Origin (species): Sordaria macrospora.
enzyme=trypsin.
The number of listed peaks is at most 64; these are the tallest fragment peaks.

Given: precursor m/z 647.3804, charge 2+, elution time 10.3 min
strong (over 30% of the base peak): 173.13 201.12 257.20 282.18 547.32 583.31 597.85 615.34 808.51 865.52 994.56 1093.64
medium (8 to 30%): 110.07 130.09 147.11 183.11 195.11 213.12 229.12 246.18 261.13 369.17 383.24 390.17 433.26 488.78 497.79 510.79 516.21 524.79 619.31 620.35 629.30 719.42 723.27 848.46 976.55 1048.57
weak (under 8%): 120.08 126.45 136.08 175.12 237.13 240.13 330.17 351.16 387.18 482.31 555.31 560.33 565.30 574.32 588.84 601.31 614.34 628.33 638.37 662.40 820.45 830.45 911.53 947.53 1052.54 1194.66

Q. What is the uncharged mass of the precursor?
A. In daltons, 1292.746, from (m/z − 1.00728) × 2.

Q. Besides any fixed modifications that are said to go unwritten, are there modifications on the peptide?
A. No, nothing to report.

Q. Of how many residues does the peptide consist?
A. It contains 12 residues.

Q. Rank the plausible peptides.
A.
1. VTVEGPTKVHVK (confidence 0.99)

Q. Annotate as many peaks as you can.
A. y1 +K at 147.11; y2 +V at 246.18; y3 +H at 383.24; y4 +V at 482.31; y7 +PTK at 808.51; y8 +G at 865.52; y8²⁺ at 433.26; y9 +E at 994.56; y9²⁺ at 497.79; y10 +V at 1093.64; y10²⁺ at 547.32; y11 +T at 1194.66; y11²⁺ at 597.85; b2 +VT at 201.12; b6 at 583.31; b9 +TKV at 911.53; b10 +H at 1048.57; b10²⁺ at 524.79; b11²⁺ +V at 574.32; y1-NH3 at 130.09; y9-H2O at 976.55; y9-H2O²⁺ at 488.78; y11-H2O²⁺ at 588.84; b2-H2O at 183.11; b3-H2O at 282.18; b6-H2O at 565.30; a2 at 173.13; precursor-H2O²⁺ at 638.37; internal VE at 229.12; internal VH at 237.13; internal TVE at 330.17; internal PTKVHV at 662.40; H immonium at 110.07

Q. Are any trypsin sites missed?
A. Yes; the enzyme missed 1, after K8.

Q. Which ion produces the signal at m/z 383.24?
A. m/z 383.24 is due to y3, that is, the last 3 residues (HVK), charge 1+.

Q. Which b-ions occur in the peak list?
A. b2, b6, b9, b10 and b11.